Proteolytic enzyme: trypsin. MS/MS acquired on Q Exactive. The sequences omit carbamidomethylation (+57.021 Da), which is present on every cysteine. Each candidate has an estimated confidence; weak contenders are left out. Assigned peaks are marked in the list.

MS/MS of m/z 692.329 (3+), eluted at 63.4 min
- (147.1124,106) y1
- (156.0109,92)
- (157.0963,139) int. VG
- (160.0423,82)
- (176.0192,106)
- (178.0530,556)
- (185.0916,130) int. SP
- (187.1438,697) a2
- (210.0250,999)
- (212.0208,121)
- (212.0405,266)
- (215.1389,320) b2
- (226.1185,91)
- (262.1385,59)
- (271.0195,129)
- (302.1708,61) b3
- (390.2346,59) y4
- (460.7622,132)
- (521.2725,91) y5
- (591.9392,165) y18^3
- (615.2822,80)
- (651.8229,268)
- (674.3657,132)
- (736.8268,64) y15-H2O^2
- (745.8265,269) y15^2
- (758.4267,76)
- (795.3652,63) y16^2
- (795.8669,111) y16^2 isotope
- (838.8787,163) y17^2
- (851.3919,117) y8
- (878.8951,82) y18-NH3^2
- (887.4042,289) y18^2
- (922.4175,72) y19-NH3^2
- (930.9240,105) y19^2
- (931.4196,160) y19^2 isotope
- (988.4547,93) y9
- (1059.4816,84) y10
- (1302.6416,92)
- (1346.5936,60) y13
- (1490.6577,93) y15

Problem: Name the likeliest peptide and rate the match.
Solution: TLSPSVGSGETAHSNEMSGVK (firm)